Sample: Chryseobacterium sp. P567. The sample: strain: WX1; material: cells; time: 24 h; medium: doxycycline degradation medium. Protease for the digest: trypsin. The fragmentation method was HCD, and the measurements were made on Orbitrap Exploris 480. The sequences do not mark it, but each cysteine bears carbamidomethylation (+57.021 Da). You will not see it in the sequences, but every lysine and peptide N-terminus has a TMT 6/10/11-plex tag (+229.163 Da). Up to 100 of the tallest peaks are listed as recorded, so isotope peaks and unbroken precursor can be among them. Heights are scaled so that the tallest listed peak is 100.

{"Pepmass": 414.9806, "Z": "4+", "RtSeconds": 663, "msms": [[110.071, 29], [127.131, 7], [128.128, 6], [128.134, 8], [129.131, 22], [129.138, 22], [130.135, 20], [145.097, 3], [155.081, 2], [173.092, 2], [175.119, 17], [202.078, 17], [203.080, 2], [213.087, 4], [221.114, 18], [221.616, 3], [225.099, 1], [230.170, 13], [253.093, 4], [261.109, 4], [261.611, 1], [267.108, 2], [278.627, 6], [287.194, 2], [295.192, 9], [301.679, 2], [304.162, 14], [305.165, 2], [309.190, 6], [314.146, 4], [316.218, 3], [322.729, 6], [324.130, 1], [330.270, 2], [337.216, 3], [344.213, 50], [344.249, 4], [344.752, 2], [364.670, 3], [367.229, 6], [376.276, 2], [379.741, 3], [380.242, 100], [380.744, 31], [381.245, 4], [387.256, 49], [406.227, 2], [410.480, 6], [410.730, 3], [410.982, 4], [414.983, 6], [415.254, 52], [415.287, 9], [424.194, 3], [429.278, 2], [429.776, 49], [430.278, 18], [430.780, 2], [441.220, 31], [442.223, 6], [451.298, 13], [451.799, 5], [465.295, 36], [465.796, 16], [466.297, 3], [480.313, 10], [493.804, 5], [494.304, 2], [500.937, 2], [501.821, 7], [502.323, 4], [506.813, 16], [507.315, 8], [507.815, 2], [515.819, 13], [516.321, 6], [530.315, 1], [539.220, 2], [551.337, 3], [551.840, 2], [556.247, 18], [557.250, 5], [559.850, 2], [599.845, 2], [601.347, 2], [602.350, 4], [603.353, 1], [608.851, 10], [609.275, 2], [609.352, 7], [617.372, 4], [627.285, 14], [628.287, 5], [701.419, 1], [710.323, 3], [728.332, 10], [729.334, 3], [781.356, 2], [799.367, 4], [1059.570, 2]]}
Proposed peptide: GKDVATADHER
Certainty: firm
Not ruled out: -
Molecular formula: C64[13C]8H119N19[15N]2O23
Calculated monoisotopic mass: 1655.8997 Da
Precursor mass error: -3.8 ppm
Protein match: DUF6261 family protein (QX233_15585, A0AAJ1VLK4)
Precursor neutral mass: 1655.893 Da
Annotation: 380.242 [b3++]; 429.776 [b4++]; 465.295 [b5++]; 380.744 [b3++ isotope]; 441.220 [y3]; 110.071 [imm. H]; 129.138 [reporter]; 129.131 [reporter]; 130.135 [reporter]; 556.247 [y4]; 430.278 [b4++ isotope]; 221.114 [y3++]; 175.119 [y1]; 506.813 [b6-H2O++]; 465.796 [b5++ isotope]; 304.162 [y2]; 627.285 [y5]; 515.819 [b6++]; 230.170 [intact tag]; 728.332 [y6]; 608.851 [b8++]; 507.315 [b6-H2O++ isotope]; 128.134 [reporter]; 127.131 [reporter]; 609.352 [b8++ isotope]; 410.480 [precursor-H2O++++]; 322.729 [b2++]; 414.983 [precursor++++]; 128.128 [reporter]; 442.223 [y3 isotope]; 516.321 [b6++ isotope]; 278.627 [y4++]; 557.250 [y4 isotope]; 628.287 [y5 isotope]; 381.245 [b3++ 2nd isotope]; 410.982 [precursor-NH3++++ isotope]; 314.146 [y5++]; 799.367 [y7]; 253.093 [int DH]; 466.297 [b5++ 2nd isotope]; 729.334 [y6 isotope]; 145.097 [int AT-CO]; 221.616 [y3++ isotope]; 410.730 [precursor-NH3++++]; 551.337 [b7++]; 424.194 [y3-NH3]; 710.323 [y6-H2O]; 364.670 [y6++]; 599.845 [b8-H2O++]; 430.780 [b4++ 2nd isotope]; 539.220 [y4-NH3]; 781.356 [y7-H2O]; 609.275 [y5-H2O]; 267.108 [int HE]; 507.815 [b6-H2O++ 2nd isotope]; 155.081 [int AT-H2O]; 287.194 [b1]; 305.165 [y2 isotope]; 173.092 [int AT]; 551.840 [b7++ isotope]; 225.099 [int DH-CO]; 324.130 [int ADH]